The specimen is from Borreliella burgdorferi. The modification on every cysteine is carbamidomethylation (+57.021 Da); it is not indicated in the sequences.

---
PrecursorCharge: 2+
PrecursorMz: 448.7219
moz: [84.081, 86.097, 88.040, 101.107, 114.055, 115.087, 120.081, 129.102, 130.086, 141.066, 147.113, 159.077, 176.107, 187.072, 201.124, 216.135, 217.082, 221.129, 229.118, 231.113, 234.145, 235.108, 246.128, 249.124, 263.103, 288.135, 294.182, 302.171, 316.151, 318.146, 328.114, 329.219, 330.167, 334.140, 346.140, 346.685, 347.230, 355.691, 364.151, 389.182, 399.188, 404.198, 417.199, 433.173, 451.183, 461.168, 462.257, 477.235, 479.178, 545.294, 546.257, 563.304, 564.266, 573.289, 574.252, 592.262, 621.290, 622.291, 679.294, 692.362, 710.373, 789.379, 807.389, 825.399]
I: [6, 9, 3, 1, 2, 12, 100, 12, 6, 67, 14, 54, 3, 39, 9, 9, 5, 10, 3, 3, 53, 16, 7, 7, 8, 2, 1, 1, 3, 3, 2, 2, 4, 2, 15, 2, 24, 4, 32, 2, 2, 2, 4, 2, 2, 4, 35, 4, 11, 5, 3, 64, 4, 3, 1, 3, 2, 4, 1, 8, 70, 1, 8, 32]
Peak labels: 84.081 Imm-K-NH3, 86.097 Imm-L/I, 88.040 a1, 101.107 Imm-K, 120.081 Imm-F, 129.102 y1-H2O, 130.086 y1-NH3, 147.113 y1, 216.135 y2-H2O, 234.145 y2, 235.108 a2, 263.103 b2, 329.219 y3-H2O, 346.140 b3-H2O, 347.230 y3, 364.151 b3
Likeliest peptide: N[+0.9840]FTEGLSK
Conf.: confident, 99%
Alternative assignments: n/a
Modifications: deamidation on N1
Chemical formula: C39H61N9O15
Mass error: +0.6 ppm
Intensity explained: 37%
Stretches of unproven order: N1-F2, E4-G5